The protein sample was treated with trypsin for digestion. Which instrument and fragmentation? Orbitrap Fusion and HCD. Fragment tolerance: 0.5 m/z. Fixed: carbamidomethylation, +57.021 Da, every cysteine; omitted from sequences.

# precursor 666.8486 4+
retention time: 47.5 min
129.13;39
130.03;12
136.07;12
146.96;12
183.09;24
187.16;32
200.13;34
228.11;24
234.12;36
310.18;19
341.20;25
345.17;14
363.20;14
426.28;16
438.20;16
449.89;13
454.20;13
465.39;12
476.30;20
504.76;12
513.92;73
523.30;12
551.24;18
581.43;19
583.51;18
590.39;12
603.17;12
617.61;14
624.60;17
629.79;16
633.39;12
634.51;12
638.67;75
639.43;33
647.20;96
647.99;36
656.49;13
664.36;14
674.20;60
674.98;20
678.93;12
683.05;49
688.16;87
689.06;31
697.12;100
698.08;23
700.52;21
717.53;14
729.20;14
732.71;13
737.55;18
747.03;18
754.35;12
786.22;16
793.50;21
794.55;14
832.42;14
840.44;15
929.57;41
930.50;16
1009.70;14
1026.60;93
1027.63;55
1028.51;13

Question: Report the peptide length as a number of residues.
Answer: Length: 23 residues.

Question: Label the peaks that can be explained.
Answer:
234.12 y2 +SK
363.20 y3 +E
476.30 y4 +I
717.53 y6 +QI
832.42 y7 +D
929.57 y8 +P
1026.60 y9 +P
513.92 y9++
228.11 b2 +QV
341.20 b3 +L
590.39 b10++
647.20 b11++ +N
697.12 b12++ +V
129.13 y1-H2O
345.17 y3-H2O
200.13 a2
840.44 b7 or b22+++
930.50 y8 isotope
1027.63 y9 isotope

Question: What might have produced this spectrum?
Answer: QVLLKEEHSDNVVM(+15.99)PPDQIIESK [95%]